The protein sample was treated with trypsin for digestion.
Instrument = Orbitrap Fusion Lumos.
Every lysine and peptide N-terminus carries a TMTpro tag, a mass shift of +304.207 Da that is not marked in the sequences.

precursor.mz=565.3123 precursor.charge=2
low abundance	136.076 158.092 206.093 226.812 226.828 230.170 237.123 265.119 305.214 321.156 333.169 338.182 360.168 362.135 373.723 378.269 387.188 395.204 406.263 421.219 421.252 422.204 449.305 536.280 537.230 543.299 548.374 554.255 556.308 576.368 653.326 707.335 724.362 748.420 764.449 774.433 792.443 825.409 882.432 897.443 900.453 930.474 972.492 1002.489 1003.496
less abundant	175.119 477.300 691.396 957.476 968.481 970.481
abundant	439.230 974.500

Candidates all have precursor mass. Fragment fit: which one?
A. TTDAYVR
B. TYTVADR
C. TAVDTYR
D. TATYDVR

Answer: C
b and y ion matches: 3 for A, 3 for B, 11 for C and 5 for D.

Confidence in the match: secure, 99%
Fragment assignments:
| m/z | ion |
|---|---|
| 136.076 | imm(Y) |
| 158.092 | y1-NH3 |
| 175.119 | y1 |
| 237.123 | int(TY-CO) |
| 265.119 | int(TY) |
| 305.214 | tag ion |
| 321.156 | y2-NH3 |
| 338.182 | y2 |
| 378.269 | a1 |
| 387.188 | int(AVDT) |
| 406.263 | b1 |
| 421.219 | y3-H2O |
| 422.204 | y3-NH3 |
| 439.230 | y3 |
| 449.305 | a2 |
| 477.300 | b2 |
| 537.230 | y4-NH3 |
| 548.374 | a3 |
| 554.255 | y4 |
| 556.308 | precursor-H2O^2 |
| 576.368 | b3 |
| 653.326 | y5 |
| 691.396 | b4 |
| 707.335 | y6-NH3 |
| 724.362 | y6 |
| 764.449 | a5 |
| 774.433 | b5-H2O |
| 792.443 | b5 |